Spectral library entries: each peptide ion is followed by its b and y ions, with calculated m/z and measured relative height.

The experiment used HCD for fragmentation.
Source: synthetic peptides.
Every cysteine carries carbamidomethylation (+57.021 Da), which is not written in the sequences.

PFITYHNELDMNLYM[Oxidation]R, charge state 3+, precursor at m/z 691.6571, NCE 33
245.128=100.0 b2, 175.119=71.0 y1,
843.385=31.3 y6, 358.213=26.9 b3,
958.412=24.5 y7, 1314.582=22.0 y10,
485.218=20.5 y3, 1071.496=20.0 y8,
712.345=19.9 y5, 437.216=19.0 b7++,
501.738=18.5 b8++, 615.793=18.3 b10++,
726.324=16.2 y11++, 1230.579=16.2 b10,
988.456=11.2 y15++, 380.195=9.9 b6++,
858.379=9.3 y13++, 322.154=7.0 y2,
459.260=6.7 b4

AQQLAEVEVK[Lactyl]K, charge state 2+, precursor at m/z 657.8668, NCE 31
200.103=100.0 b2, 874.488=85.4 y7,
328.162=73.5 b3, 347.229=54.1 y2,
803.451=50.1 y6, 1115.631=48.7 y9,
987.572=43.8 y8, 674.408=28.2 y5,
575.340=27.6 y4, 446.297=26.4 y3,
147.113=20.4 y1, 441.246=12.9 b4,
512.283=9.5 b5, 558.319=2.3 y9++,
869.436=1.6 b8, 337.708=0.6 y5++,
622.348=0.4 y10++, 968.505=0.3 b9

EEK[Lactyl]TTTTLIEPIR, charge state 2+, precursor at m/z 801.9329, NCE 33
1144.657=100.0 y10, 1043.609=94.8 y9,
942.562=66.0 y8, 385.256=58.1 y3,
841.514=52.0 y7, 514.298=44.8 y4,
627.382=36.6 y5, 740.466=34.8 y6,
459.209=27.8 b3, 175.119=19.8 y1,
1344.773=15.0 y11, 560.256=3.6 b4,
259.092=3.4 b2, 288.203=3.0 y2,
661.304=1.5 b5

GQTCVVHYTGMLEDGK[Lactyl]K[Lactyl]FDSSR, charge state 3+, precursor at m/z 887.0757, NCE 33
811.394=100.0 y6, 611.278=94.0 y5,
1068.532=71.7 y8, 1183.559=66.3 y9,
349.183=64.6 y3, 464.210=46.6 y4,
1312.602=45.9 y10, 175.119=43.6 y1,
186.087=32.6 b2, 1011.511=29.0 y7,
1425.686=13.7 y11, 262.151=12.1 y2,
1103.494=10.4 b10, 1613.748=6.2 y13,
406.201=5.4 y6++, 1714.795=5.0 y14,
1007.962=4.8 y16++, 782.361=4.6 b7

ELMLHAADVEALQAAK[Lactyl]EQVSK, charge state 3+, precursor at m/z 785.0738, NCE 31
861.468=100.0 y7, 932.505=66.8 y8,
147.113=66.3 y1, 234.145=62.9 y2,
1180.567=58.0 b11, 590.314=55.1 y5,
1112.586=49.0 y20++, 790.430=46.3 y6,
980.487=45.4 b9, 1109.530=37.6 b10,
333.213=36.7 y3, 881.419=35.6 b8,
1060.563=31.2 y9, 1293.651=30.9 b12,
461.272=29.0 y4, 647.329=28.8 b12++,
555.268=27.5 b10++, 243.134=23.8 b2,
624.317=17.1 b5, 590.787=16.0 b11++,
695.354=13.6 b6, 431.237=11.8 y7++,
374.174=10.0 b3, 1421.709=10.0 b13,
490.747=7.7 b9++, 487.258=7.1 b4,
766.392=7.0 b7, 1492.746=7.0 b14,
1563.784=6.4 b15, 1011.004=6.4 b18++,
530.785=6.2 y9++, 1173.647=5.9 y10,
990.523=5.2 y18++, 466.756=4.9 y8++,
1244.684=4.3 y11, 1056.044=3.7 y19++,
1373.727=2.5 y12, 395.719=2.5 y6++

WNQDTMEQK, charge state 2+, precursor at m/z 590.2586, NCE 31
993.431=100.0 y8, 751.329=93.6 y6,
879.388=89.7 y7, 636.302=77.7 y5,
275.171=73.3 y2, 147.113=73.3 y1,
301.130=54.2 b2, 535.254=50.1 y4,
404.214=49.3 y3, 429.188=17.9 b3,
544.215=5.2 b4, 440.197=4.5 y7++,
268.131=4.3 y4++, 905.346=4.2 b7,
376.168=3.7 y6++, 645.263=3.3 b5,
1033.404=3.1 b8, 318.655=2.5 y5++,
776.303=1.4 b6

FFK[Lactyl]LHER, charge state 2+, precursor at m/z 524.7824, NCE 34
754.421=100.0 y5, 554.305=75.4 y4,
441.220=41.0 y3, 175.119=40.6 y1,
901.489=31.9 y6, 377.714=21.8 y5++,
451.248=21.4 y6++, 495.260=21.0 b3,
304.162=16.2 y2, 295.144=8.3 b2,
277.656=1.1 y4++